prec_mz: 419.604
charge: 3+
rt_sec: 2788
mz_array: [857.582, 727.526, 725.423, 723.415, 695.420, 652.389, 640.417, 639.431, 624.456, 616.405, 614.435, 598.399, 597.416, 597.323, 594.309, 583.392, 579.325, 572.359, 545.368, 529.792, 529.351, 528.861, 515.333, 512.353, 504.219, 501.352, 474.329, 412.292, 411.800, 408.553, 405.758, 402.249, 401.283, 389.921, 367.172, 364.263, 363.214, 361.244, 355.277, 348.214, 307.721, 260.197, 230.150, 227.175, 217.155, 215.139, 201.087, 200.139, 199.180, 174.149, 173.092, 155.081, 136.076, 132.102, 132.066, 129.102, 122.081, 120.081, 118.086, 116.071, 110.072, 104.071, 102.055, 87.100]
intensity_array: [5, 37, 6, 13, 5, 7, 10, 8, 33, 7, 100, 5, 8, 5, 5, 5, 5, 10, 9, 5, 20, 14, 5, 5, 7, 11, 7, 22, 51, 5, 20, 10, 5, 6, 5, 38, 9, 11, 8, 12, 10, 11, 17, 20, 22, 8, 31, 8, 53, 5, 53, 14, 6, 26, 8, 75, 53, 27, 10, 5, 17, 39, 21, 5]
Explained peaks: 132.102 [y1+ +L], 260.197 [y2+ +K], 361.244 [y3+ +T], 474.329 [y4+ +I], 545.368 [y5+ +A], 616.405 [y6+ +A], 857.582 [y8+ +KL], 528.861 [y10++ +AK], 201.087 [b2+ +AE], 173.092 [a2+], 102.055 [imm E]
Candidate peptides:
  AEAKKLAAITKL 0.99
Calculated mass: 1255.7864 Da
Matched intensity: 18%
Cleavages seen: 8 of 11
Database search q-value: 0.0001
Taxon: Homo sapiens
Observed mass: 1255.790 Da
Residues the ladder does not order: A1-E2, A3-K4, K5-L6

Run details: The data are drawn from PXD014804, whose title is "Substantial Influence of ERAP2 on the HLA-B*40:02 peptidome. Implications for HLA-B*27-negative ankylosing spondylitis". The sample is from Homo sapiens. The peptides were measured without protease digestion. How were the spectra acquired? On Q Exactive, using HCD.